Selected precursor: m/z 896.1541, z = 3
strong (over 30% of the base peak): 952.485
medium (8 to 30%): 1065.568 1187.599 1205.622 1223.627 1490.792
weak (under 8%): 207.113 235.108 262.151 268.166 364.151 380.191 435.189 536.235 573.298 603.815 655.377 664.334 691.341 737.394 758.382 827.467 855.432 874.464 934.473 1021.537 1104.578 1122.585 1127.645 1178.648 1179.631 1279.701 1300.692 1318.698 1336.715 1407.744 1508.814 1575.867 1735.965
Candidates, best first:
1) SFEATKPLFTTIATLIPPGQPVDSR, probability 99%
Monoisotopic mass: 2685.4378 Da
Bond coverage: 18 of 24
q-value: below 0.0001
Protein match: eIF-2-alpha kinase activator GCN1 (SMACR_07644, A0A8S8ZWV6)
Residues: 2538-2562
Protein's organism: Sordaria macrospora
Measured neutral mass: 2685.440 Da
Order taken from the database: S1-F2, P7-L8, G19-Q20, P21-D23, S24-R25
Identified fragments:
207.113,a2
235.108,b2
262.151,y2
364.151,b3
380.191,int PPGQ
435.189,b4
536.235,b5
573.298,y5
664.334,b6
758.382,y7
855.432,y8
874.464,b8
934.473,y9-18
952.485,y9
1021.537,b9
1065.568,y10
1104.578,b10-18
1122.585,b10
1178.648,y11
1205.622,b11-18
1223.627,b11
1279.701,y12
1318.698,b12-18
1336.715,b12
1407.744,b13
1490.792,b14-18
1508.814,b14

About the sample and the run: Species: Sordaria macrospora. Sample conditions: strain: R19027 (wild type); genotype: wild type; genome: PRJNA391581; material: mycelium; time: 7 days; medium: BMM liquid medium; method: trypsin digestion, pH 8. Proteolysis: trypsin.